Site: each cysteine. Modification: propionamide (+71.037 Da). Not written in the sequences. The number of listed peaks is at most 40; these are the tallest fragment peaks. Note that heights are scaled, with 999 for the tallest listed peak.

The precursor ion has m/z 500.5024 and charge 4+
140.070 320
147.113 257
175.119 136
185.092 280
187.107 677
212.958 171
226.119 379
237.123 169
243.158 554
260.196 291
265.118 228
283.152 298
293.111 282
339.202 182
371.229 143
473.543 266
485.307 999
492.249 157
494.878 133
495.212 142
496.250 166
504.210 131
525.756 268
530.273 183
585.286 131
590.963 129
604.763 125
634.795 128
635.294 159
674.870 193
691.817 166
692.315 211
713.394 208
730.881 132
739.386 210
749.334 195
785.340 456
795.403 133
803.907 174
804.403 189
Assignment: QTYEEGLKHEANNPQLK (very likely)
Chemical formula: C86H135N25O30
Precursor error: -0.1 ppm
Matched intensity: 60%
Observed mass: 1997.980 Da
Residues the ladder does not order: Q1-Y3, G6-A11, P14-Q15
Labelled peaks:
140.070 320 unknown
147.113 257 y1
175.119 136 unknown
185.092 280 unknown
187.107 677 unknown
212.958 171 unknown
226.119 379 internal-PQ
237.123 169 internal-TY-CO
243.158 554 y4 2+
260.196 291 y2
265.118 228 internal-TY
283.152 298 unknown
293.111 282 internal-YE
339.202 182 internal-PQL
371.229 143 y3-NH3
473.543 266 unknown
485.307 999 y4
492.249 157 unknown
494.878 133 unknown
495.212 142 unknown
496.250 166 precursor-NH3 4+
504.210 131 b4-H2O
525.756 268 unknown
530.273 183 unknown
585.286 131 unknown
590.963 129 unknown
604.763 125 unknown
634.795 128 b11-H2O 2+
635.294 159 b11-NH3 2+
674.870 193 y12 2+
691.817 166 b12-H2O 2+
692.315 211 b12-NH3 2+
713.394 208 y6
730.881 132 y13-NH3 2+
739.386 210 y13 2+
749.334 195 b13-NH3 2+
785.340 456 unknown
795.403 133 y14-NH3 2+
803.907 174 y14 2+
804.403 189 y14 2+ iso1

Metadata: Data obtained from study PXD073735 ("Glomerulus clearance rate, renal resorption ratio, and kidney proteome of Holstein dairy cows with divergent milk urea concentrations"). The sample material stems from Bos taurus. Sample details: strain: German Holstein; material: kidney cortex and medulla; medium: total mixed ration, 15% crude protein. The proteins had been digested by trypsin. These spectra were measured on Q Exactive HF.